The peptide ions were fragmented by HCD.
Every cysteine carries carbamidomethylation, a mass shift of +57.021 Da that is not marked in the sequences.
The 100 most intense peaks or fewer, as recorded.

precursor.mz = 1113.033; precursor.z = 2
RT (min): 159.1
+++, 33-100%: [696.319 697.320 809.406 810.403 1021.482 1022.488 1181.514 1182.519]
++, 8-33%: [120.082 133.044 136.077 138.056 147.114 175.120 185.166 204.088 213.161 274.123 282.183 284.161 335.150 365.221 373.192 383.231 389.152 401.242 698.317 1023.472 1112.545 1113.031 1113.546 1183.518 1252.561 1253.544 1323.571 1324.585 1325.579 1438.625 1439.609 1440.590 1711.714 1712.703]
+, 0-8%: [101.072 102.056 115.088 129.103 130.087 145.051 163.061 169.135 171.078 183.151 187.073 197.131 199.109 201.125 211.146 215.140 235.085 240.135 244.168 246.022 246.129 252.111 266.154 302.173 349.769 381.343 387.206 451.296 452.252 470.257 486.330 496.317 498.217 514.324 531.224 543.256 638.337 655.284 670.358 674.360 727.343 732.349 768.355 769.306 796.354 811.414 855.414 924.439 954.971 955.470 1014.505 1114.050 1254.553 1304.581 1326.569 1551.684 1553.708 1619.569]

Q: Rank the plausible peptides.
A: VLSTLCLDAACPDLPTYCR
Confidence: secure, 99%

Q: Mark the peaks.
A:
  696.319 y5
  1021.482 y8
  809.406 y6
  1022.488 y8 13C
  697.320 y5 13C
  1181.514 y9
  1182.519 y9 13C
  810.403 y6 13C
  213.161 b2
  1252.561 y10
  284.161 internal LST-H2O
  1438.625 y12
  175.120 y1
  335.150 y2
  1113.031 parent^2+
  136.077 Y immonium
  1183.518 y9 13C2
  185.166 a2
  383.231 b4-H2O
  133.044 C(cam) immonium
  274.123 internal LC
  389.152 internal CLD
  401.242 b4
  698.317 y5 13C2
  1711.714 y14
  1323.571 y11
  1324.585 y11 13C
  282.183 b3-H2O
  1325.579 y11 13C2
  514.324 b5
  215.140 internal TL
  498.217 y3
  199.109 internal PT
  387.206 internal LCL
  197.131 internal TL-H2O
  201.125 internal LS
  246.129 internal LC-CO
  496.317 b5-H2O
  674.360 b6
  211.146 internal LP
  302.173 internal LST
  486.330 a5
  183.151 internal LP-CO
  811.414 y6 13C2
  1551.684 y13
  187.073 internal DA
  924.439 y7

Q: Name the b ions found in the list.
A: b2, b4, b5 and b6.

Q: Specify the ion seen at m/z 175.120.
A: You are looking at y1 at m/z 175.120, which corresponds to the last residue (R), charge 1+.

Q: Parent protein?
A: Nicotinamide N-methyltransferase (NNMT, P40261), residues 160 to 178.